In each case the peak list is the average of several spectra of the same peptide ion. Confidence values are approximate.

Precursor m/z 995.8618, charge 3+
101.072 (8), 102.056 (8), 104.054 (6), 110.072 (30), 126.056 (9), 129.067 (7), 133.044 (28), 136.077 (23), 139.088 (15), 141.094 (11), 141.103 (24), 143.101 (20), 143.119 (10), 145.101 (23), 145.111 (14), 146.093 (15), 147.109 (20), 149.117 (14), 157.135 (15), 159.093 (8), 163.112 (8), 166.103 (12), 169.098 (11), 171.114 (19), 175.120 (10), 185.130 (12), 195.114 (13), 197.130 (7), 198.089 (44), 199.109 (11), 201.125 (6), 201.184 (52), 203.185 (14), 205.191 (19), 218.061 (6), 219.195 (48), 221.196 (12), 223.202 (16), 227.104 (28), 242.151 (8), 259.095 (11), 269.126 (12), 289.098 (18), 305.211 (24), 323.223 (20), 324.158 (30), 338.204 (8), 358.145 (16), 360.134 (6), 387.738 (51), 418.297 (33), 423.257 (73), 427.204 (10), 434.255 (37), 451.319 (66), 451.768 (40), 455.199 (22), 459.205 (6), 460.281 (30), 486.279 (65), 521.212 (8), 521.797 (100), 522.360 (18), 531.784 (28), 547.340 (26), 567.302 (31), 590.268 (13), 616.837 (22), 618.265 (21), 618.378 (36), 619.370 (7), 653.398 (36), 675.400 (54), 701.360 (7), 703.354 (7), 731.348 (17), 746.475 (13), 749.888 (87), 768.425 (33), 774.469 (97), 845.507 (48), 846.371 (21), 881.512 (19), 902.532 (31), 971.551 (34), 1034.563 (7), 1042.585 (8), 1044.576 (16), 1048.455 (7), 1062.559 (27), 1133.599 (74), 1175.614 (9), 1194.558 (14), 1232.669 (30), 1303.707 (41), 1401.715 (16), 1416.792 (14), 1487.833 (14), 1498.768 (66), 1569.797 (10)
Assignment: (+304.21)-ELAGVAGC(+57.02)AVAIAPPEMYIDMAK(+304.21), very strong
Chemical formula: C118[13C]14H217N31[15N]2O38S3
Theoretical neutral mass: 2984.5635 Da
Matched intensity: 49%
Species: Escherichia coli
Fragment assignments:
102.06,imm(E)
104.05,imm(M)
133.04,imm(C(cam))
136.08,imm(Y)
242.15,internal LAG
289.10,internal AGC(+57.02)
305.21,tag ion
324.16,internal PPE
358.15,internal PEM
360.13,internal AGC(+57.02)A
434.26,b1
451.32,y1
455.20,internal PPEM
521.21,internal PEMY
522.36,y2
547.34,b2
618.27,internal PPEMY
618.38,b3
653.40,y3
675.40,b4
701.36,y9 2+
731.35,internal PPEMYI
746.48,a5
749.89,y10 2+
768.43,y4
774.47,b5
845.51,b6
881.51,y5
902.53,b7
1034.56,a8
1044.58,y6
1062.56,b8
1133.60,b9
1175.61,y7
1232.67,b10
1303.71,b11
1401.72,y9
1416.79,b12
1487.83,b13
1498.77,y10
1569.80,y11

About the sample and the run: This one is from Escherichia coli. How were the ions fragmented? By HCD.